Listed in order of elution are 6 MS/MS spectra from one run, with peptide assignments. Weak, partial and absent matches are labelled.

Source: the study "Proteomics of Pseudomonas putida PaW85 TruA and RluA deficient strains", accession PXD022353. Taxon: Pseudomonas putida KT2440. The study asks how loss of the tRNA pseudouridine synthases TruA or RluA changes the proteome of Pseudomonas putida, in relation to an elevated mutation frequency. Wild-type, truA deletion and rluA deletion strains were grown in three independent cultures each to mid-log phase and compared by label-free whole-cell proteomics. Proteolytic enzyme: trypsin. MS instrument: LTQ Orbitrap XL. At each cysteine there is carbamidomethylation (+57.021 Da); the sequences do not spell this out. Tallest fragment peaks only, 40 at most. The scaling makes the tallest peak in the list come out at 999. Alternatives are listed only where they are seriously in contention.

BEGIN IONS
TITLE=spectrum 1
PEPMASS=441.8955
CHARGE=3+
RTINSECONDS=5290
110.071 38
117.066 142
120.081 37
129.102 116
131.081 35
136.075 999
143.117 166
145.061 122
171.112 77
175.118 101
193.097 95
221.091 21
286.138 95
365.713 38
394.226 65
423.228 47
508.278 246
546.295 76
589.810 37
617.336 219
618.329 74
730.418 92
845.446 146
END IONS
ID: SGYGLDLANERK via the M+1 peak [near certain, 99%]
Calculated monoisotopic mass: 1321.6626 Da | Protein match: Imidazolonepropionase (hutI, Q88CZ9) | Residues the ladder does not order: S1-G2, G4-L5, N9-K12
Fragment annotation: 546.295 (y4), 617.336 (y5), 730.418 (y6), 365.713 (y6++), 845.446 (y7), 423.228 (y7++), 508.278 (y9++), 589.810 (y10++), 145.061 (b2), 129.102 (y1-H2O), 117.066 (a2), 143.117 (int. GL-CO), 171.112 (int. GL), 193.097 (int. GY-CO), 221.091 (int. GY), 286.138 (int. GLD), 136.075 (imm(Y))

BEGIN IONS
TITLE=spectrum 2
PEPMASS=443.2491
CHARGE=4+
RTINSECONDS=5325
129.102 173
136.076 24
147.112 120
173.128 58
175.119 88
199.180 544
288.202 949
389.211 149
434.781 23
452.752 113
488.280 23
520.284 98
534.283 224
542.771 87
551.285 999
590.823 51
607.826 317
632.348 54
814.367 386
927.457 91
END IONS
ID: KPTGINVHGYLTVNGAK via the M+1 peak [toss-up, 50%] or KPTAVNVHGYLTVNGAK via the M+1 peak [toss-up, 40%]
Different peptides fit this precursor.
Fragment annotation (first sequence): 147.112 (y1), 389.211 (y4), 488.280 (y5), 452.752 (b9++), 534.283 (b10++), 590.823 (b11++), 129.102 (y1-H2O), 632.348 (b12-H2O++), 136.076 (imm(Y))

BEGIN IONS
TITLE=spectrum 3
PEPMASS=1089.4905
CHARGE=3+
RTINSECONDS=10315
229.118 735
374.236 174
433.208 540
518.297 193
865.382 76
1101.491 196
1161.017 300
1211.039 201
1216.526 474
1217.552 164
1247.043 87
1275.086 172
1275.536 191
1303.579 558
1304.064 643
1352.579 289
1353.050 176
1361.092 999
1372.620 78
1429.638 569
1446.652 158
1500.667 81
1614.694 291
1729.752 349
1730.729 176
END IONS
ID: VEFGLN[Deamidated]GGATNTDFIDNAGGVDCSDHEVNIK [toss-up, 50%] or VEFGLNGGATN[Deamidated]TDFIDNAGGVDCSDHEVNIK [long shot, 30%] or VEFGLNGGATNTDFIDN[Deamidated]AGGVDCSDHEVNIK [long shot, 5%]
The peaks do not settle the modification site.
Fragment annotation (first sequence): 374.236 (y3), 1101.491 (y9), 1216.526 (y10), 1372.620 (y12), 1429.638 (y13), 1500.667 (y14), 1614.694 (y15), 1729.752 (y16), 865.382 (y16++), 1211.039 (y22++), 1275.086 (y24++), 1303.579 (y25++), 1361.092 (y26++), 229.118 (b2), 433.208 (b4), 1352.579 (y26-NH3++)

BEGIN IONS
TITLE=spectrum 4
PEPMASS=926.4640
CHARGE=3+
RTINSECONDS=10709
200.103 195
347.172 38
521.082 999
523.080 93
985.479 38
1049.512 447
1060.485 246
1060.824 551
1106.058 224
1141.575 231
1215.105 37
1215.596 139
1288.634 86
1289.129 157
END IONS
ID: AQFFALGAVQSEEHDEEGRSLLSVR via the M+2 peak [very likely, 90%]
Calculated monoisotopic mass: 2774.3624 Da | Protein match: GTPase HflX (hflX, Q88DD4) | Residues the ladder does not order: A1-Q2, G7-A8, V9-R25
Fragment annotation: 985.479 (y17++), 1049.512 (y19++), 1106.058 (y20++), 1141.575 (y21++), 1215.105 (y22++), 1288.634 (y23++), 200.103 (b2), 347.172 (b3), 1215.596 (y22++ M+1), 1289.129 (y23++ M+1)

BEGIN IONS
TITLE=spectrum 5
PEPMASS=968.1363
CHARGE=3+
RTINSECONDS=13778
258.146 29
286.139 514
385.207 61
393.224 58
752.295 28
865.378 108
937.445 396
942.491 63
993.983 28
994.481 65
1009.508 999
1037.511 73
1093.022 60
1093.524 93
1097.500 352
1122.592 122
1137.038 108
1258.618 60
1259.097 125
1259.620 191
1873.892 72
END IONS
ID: DGLVDQAQSLPDTDWHIPQLYDFAR via the M+2 peak [very likely, 85%]
Calculated monoisotopic mass: 2899.3777 Da | Protein match: N-formylglutamate deformylase (hutG, Q88D00) | Residues the ladder does not order: D1-L3, D5-Q8, P11-H16, P18-D22, F23-R25
Fragment annotation: 393.224 (y3), 1009.508 (y8), 1122.592 (y9), 1873.892 (y15), 937.445 (y15++), 993.983 (y16++), 1037.511 (y17++), 286.139 (b3), 385.207 (b4), 1093.022 (y18-NH3++), 258.146 (a3), 752.295 (int. PDTDWH), 994.481 (y16++ M+1), 1093.524 (y18-NH3++ M+1)

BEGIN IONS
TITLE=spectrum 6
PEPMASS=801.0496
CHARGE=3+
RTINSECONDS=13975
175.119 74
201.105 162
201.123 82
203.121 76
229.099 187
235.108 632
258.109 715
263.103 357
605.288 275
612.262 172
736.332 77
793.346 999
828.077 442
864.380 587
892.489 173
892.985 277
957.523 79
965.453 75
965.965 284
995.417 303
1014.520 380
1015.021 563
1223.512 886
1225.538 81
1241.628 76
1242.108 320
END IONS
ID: VM[Oxidation]TIAPGIFETPMMAGMSDEVR via the M+2 peak [very likely, 90%]
Calculated monoisotopic mass: 2398.1041 Da | Protein match: 3-hydroxyacyl-CoA dehydrogenase type-2 (fadBA, Q88KS5) | Residues the ladder does not order: V1-T11, P12-M13, S18-V21
Fragment annotation: 175.119 (y1), 605.288 (y5), 736.332 (y6), 793.346 (y7), 864.380 (y8), 995.417 (y9), 1223.512 (y11), 612.262 (y11++), 229.099 (b2-H2O)